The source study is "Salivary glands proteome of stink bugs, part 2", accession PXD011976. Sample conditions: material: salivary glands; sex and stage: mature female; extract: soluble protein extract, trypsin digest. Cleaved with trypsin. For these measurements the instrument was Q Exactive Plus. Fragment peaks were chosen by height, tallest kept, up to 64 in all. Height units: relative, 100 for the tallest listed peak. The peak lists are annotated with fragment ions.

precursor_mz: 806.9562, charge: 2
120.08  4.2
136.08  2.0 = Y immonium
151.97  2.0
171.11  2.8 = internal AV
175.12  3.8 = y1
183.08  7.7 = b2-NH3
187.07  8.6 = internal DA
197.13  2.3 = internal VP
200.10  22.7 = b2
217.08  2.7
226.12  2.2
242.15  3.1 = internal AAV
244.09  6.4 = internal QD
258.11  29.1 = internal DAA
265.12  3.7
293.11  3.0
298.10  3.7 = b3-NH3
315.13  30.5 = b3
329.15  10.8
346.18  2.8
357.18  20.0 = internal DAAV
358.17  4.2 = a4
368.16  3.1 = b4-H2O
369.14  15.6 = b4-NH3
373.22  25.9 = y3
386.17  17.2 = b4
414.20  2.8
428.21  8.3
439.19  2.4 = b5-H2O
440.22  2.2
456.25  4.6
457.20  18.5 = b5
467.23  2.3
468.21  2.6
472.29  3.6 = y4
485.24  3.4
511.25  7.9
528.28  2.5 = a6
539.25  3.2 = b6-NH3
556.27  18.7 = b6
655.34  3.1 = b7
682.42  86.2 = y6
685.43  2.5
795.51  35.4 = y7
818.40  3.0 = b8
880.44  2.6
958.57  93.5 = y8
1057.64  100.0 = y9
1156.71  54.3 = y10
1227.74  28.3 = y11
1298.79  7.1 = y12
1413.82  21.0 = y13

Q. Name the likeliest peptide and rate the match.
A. {"AQDAAVVYLPIVPTR": 0.99}

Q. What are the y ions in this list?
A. y1, y3, y4, y6, y7, y8, y9, y10, y11, y12 and y13.